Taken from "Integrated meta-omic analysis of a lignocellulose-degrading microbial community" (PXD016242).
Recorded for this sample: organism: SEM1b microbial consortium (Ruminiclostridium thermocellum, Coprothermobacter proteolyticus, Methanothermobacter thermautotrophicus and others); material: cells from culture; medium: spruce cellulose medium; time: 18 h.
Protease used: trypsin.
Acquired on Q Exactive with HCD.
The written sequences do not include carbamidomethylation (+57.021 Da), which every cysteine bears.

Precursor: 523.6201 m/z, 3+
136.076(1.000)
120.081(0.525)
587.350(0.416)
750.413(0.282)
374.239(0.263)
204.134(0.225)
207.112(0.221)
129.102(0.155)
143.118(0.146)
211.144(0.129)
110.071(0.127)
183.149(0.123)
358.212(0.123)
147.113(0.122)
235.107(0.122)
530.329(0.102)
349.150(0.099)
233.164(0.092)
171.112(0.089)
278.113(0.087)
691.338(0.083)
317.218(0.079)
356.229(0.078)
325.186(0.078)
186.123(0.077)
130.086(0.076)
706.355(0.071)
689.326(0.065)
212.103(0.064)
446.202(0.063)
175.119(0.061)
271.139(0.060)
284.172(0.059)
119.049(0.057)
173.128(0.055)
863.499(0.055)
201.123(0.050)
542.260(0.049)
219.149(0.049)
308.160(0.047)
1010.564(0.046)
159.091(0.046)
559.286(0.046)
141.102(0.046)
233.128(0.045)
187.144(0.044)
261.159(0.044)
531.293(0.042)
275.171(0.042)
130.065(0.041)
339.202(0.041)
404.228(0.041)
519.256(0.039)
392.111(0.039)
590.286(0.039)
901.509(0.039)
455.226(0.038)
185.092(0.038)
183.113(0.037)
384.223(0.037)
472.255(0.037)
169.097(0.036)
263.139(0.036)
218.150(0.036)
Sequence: AYNPLFIYGGVGLGK
Estimated probability: 99%
Next best: n/a
Elemental formula: C76H113N17O19 | Monoisotopic mass: 1567.8399 Da | Error: -0.9 ppm | Bonds covered: 12 of 14 | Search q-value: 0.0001 | Observed mass: 1567.838 Da | Order not fixed by the main ion series: A1-Y2, G10-V11
Fragment ions:
136.076(1.000) (Y immonium)
120.081(0.525) (F immonium)
587.350(0.416) (y7)
750.413(0.282) (y8)
374.239(0.263) (y4)
204.134(0.225) (y2)
207.112(0.221) (a2)
129.102(0.155) (y1-H2O)
143.118(0.146) (internal GL-CO)
211.144(0.129) (internal PL)
110.071(0.127) (none)
183.149(0.123) (internal PL-CO)
358.212(0.123) (internal PLF)
147.113(0.122) (y1)
235.107(0.122) (b2)
530.329(0.102) (y6)
349.150(0.099) (b3)
233.164(0.092) (internal LF-CO)
171.112(0.089) (internal GL)
278.113(0.087) (internal YN)
691.338(0.083) (none)
317.218(0.079) (y3)
356.229(0.078) (y4-H2O)
325.186(0.078) (internal NPL)
186.123(0.077) (y2-H2O)
130.086(0.076) (y1-NH3)
706.355(0.071) (b6)
689.326(0.065) (b6-NH3)
212.103(0.064) (internal NP)
446.202(0.063) (b4)
175.119(0.061) (none)
271.139(0.060) (internal GGVG)
284.172(0.059) (none)
119.049(0.057) (none)
173.128(0.055) (none)
863.499(0.055) (y9)
201.123(0.050) (none)
542.260(0.049) (b5-NH3)
219.149(0.049) (none)
308.160(0.047) (none)
1010.564(0.046) (y10)
159.091(0.046) (none)
559.286(0.046) (b5)
141.102(0.046) (none)
233.128(0.045) (none)
187.144(0.044) (none)
261.159(0.044) (internal LF)
531.293(0.042) (a5)
275.171(0.042) (none)
130.065(0.041) (none)
339.202(0.041) (none)
404.228(0.041) (none)
519.256(0.039) (none)
392.111(0.039) (none)
590.286(0.039) (none)
901.509(0.039) (none)
455.226(0.038) (none)
185.092(0.038) (none)
183.113(0.037) (none)
384.223(0.037) (none)
472.255(0.037) (internal NPLF)
169.097(0.036) (none)
263.139(0.036) (none)
218.150(0.036) (none)